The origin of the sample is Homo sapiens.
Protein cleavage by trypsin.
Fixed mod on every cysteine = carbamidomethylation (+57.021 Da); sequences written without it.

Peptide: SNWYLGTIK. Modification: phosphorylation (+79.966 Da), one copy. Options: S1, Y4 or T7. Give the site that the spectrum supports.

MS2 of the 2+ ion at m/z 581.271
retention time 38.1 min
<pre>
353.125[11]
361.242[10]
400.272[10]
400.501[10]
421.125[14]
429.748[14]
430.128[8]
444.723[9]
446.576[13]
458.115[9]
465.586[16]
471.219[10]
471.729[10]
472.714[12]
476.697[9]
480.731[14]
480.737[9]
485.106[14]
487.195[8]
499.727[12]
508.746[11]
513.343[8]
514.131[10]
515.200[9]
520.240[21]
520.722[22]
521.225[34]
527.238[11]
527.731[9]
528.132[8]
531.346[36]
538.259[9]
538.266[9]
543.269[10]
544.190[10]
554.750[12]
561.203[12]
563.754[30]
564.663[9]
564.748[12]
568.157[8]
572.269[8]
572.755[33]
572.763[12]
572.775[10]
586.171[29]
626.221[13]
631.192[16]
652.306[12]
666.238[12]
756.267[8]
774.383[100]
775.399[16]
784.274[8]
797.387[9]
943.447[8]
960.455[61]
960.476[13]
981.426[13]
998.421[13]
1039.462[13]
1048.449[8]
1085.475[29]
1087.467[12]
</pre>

y7(2+) at 480.731, y6 at 774.383 and y7 at 960.455: consistent with Y4, not with S1. Checked against y3 at 361.242, y5 at 531.346 and b4 at 631.192: Y4 fits, no fit for T7. It is on Y4, making the peptide SNWY[+79.9663]LGTIK.

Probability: 99%
Marked peaks:
361.242 y3
531.346 y5
774.383 y6
960.455 y7
480.731 y7(2+)
631.192 b4
513.343 y5-H2O
471.729 y7-H2O(2+)
784.274 b6-NH3
572.269 precursor-H2O(2+)
572.755 precursor-NH3(2+)
572.775 precursor-H2O(2+) 13C